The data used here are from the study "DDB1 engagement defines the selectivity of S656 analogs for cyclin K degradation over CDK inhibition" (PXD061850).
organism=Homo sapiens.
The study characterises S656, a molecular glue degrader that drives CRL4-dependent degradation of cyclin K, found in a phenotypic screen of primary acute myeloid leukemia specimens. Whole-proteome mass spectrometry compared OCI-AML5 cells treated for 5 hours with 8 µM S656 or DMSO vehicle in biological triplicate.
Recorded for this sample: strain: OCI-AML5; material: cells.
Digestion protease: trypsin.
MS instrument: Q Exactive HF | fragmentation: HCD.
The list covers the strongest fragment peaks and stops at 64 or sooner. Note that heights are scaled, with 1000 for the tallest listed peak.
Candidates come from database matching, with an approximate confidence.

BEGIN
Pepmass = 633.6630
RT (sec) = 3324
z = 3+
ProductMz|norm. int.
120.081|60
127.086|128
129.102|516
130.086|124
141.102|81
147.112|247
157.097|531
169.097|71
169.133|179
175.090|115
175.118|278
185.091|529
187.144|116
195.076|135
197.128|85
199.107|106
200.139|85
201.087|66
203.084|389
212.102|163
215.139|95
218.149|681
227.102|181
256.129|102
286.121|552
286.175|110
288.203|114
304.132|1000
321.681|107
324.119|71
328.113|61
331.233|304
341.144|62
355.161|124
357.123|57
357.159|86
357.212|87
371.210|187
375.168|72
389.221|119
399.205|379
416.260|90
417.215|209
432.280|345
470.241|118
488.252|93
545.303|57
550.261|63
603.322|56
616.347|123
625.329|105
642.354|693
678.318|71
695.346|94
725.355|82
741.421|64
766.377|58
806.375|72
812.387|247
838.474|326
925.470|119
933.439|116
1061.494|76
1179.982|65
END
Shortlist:
* [Delta:H(2)C(2)]-SAAPLHSDQQPVPEQLR (fairly high)
Mods: an acetaldehyde adduct on the N-terminus
Calculated monoisotopic mass: 1897.9646 Da
Explained intensity: 29%
Order not shown by the fragments: S1-A2, P4-H6, S7-Q9
Ions assigned: 157.097 [a2]; 175.118 [y1]; 185.091 [b2]; 256.129 [b3]; 288.203 [y2]; 321.681 [y5++]; 355.161 [int(PEQ)]; 416.260 [y3]; 545.303 [y4]; 550.261 [int(PLHSD)]; 603.322 [b6]; 625.329 [y5-NH3]; 642.354 [y5]; 678.318 [int(PLHSDQ)]; 741.421 [y6]; 838.474 [y7]; 933.439 [b9]; 1061.494 [b10]